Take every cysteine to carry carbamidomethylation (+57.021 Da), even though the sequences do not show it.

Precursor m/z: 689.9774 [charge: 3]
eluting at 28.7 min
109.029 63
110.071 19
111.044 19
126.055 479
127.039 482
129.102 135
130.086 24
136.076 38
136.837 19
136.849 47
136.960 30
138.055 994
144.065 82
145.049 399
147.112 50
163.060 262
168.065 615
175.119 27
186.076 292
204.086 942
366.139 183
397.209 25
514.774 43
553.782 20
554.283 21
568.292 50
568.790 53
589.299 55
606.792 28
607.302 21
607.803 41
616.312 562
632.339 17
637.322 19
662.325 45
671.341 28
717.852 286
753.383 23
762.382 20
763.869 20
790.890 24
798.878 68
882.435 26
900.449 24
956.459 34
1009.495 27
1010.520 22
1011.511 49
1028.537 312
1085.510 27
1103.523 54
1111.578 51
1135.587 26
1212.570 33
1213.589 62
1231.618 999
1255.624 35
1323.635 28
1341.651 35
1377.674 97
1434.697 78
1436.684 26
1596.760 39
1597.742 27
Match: KFLN[+1038.3751]ESYK with an M+1 precursor
Probability correct: 90%
Calculated monoisotopic mass: 2065.9090 Da | Matched intensity: 68% | Protein match: Prostatic acid phosphatase (ACP3, P15309) | Measured neutral mass: 2066.910 Da (M+1 peak) | Stretches of unproven order: L3-E5, S6-Y7
Ions assigned:
* 129.102 = y1-H2O+
* 130.086 = y1-NH3+
* 136.076 = imm. Y
* 138.055 = ox HexNAc fragment
* 144.065 = ox HexNAc fragment
* 147.112 = y1+
* 168.065 = ox HexNAc-2H2O
* 186.076 = ox HexNAc-H2O
* 204.086 = ox HexNAc
* 366.139 = ox HexHexNAc
* 397.209 = y3+
* 514.774 = Y0++
* 616.312 = Y1++
* 632.339 = b5+
* 717.852 = Y2++
* 753.383 = y6+
* 790.890 = Y2+Fuc++
* 798.878 = Y3++
* 882.435 = b7+
* 900.449 = y7+
* 1028.537 = Y0+
* 1231.618 = Y1+
* 1377.674 = Y1+Fuc+
* 1434.697 = Y2+
* 1596.760 = Y3+

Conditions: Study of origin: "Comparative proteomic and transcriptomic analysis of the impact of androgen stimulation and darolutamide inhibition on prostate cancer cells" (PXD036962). Species: Homo sapiens. Experimental condition: strain: VCaP; material: prostate cancer cell line. Enzymatic digestion was performed using trypsin. Instrument: Q Exactive Plus; fragmentation: HCD.